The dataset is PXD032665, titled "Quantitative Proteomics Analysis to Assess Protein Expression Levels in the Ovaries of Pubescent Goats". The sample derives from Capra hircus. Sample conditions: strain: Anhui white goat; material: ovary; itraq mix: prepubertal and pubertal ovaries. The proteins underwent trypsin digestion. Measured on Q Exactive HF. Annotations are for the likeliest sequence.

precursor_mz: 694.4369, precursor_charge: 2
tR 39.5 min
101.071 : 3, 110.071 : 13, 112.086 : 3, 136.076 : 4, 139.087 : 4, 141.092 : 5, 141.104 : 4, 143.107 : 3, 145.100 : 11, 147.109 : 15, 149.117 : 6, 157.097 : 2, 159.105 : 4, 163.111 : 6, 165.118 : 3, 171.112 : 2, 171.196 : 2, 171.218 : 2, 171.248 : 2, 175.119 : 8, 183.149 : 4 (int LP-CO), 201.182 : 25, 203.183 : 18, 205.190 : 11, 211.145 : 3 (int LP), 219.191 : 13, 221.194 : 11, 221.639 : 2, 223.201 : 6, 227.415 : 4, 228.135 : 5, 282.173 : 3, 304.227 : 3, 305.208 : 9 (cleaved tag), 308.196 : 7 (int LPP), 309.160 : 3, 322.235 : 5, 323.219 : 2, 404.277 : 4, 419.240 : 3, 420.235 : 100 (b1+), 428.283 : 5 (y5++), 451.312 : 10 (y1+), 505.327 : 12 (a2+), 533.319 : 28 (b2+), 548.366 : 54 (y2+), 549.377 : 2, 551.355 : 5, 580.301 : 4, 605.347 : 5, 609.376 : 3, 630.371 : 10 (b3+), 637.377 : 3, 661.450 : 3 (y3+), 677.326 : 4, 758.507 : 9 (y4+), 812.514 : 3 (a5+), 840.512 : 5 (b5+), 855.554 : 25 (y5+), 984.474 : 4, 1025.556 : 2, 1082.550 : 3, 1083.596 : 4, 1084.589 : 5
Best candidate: [+304.2054]-DLPPLPK[+304.2054]
Reliability: 0.99
Modified residues: an iTRAQ 8-plex tag on the N-terminus and an iTRAQ 8-plex tag on K7
Monoisotopic mass: 1386.8696 Da
Precursor error: -7.5 ppm
Backbone bonds with an ion: 6 of 6
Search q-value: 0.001
Stretches of unproven order: none